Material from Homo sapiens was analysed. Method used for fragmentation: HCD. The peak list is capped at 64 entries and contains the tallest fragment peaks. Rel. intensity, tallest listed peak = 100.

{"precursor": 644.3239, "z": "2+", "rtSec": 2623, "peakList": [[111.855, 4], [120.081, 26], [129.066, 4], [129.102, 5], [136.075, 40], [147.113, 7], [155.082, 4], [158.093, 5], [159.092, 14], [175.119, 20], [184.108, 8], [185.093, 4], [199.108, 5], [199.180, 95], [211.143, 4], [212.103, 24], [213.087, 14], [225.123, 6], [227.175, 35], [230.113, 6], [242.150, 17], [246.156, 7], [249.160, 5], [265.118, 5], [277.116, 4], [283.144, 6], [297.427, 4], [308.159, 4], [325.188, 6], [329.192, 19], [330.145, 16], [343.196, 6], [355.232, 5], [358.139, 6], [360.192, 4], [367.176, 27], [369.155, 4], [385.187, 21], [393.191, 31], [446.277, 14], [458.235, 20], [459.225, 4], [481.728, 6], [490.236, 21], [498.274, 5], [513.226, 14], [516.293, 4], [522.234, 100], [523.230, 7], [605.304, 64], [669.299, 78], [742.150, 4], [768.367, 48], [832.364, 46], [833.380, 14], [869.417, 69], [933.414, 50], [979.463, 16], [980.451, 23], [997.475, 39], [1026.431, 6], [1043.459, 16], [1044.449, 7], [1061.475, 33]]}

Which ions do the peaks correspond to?
175.119 is y1 +R; 246.156 is y2 +A; 393.191 is y3 +M(ox); 522.234 is y4 +E; 669.299 is y5 +F; 832.364 is y6 +Y; 933.414 is y7 +T; 1061.475 is y8 +Q; 227.175 is b2 +IL; 355.232 is b3 +Q; 158.093 is y1-NH3; 329.192 is y3-CH4SO; 458.235 is y4-CH4SO; 605.304 is y5-CH4SO; 768.367 is y6-CH4SO; 869.417 is y7-CH4SO; 997.475 is y8-CH4SO; 1043.459 is y8-H2O; 1044.449 is y8-NH3; 199.180 is a2; 212.103 is internal-QT-H2O; 230.113 is internal-QT; 242.150 is internal-LQ; 265.118 is internal-TY; 277.116 is internal-FE; 325.188 is internal-LQT-H2O; 343.196 is internal-LQT; 120.081 is F immonium; 136.075 is Y immonium

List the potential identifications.
ILQTYFEM(ox)AR (firm)

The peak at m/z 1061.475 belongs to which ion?
What appears at m/z 1061.475 is y8, namely the last 8 residues (QTYFEMAR), charge 1+.

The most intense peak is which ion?
The peak at m/z 522.234 is the ion y4, which here means the last 4 residues (EMAR), charge 1+.

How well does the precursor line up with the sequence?
The mass error is +0.3 ppm, as the calculated m/z is 644.3237.

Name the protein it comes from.
Neuronal membrane glycoprotein M6-a (GPM6A, P51674), residues 57 to 66.